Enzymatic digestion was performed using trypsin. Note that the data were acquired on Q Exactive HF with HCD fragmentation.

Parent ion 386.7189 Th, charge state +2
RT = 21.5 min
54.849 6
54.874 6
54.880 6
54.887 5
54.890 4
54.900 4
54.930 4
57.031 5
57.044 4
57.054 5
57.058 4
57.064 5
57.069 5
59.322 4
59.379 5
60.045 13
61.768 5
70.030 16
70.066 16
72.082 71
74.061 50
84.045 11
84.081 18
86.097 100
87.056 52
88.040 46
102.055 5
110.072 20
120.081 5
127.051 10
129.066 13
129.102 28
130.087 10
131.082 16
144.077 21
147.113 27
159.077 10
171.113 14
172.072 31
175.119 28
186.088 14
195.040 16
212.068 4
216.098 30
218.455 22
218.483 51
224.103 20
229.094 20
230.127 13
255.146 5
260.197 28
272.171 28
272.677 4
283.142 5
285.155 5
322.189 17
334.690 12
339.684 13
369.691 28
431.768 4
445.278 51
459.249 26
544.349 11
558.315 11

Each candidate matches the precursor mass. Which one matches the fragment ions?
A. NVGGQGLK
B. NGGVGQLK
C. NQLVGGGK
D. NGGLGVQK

Option B.

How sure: 98%
Identified fragments: imm(L/I) at 86.097, imm(V) at 72.082, a1 at 87.056, y4 at 445.278, b2 at 172.072, y1-H2O at 129.102, y2 at 260.197, y1 at 147.113, a2 at 144.077, b3 at 229.094, imm(K-NH3) at 84.081, y5 at 544.349, imm(Q-NH3) at 84.045, y1-NH3 at 130.087, int VGQ at 285.155, b3-NH3 at 212.068, y5++ at 272.677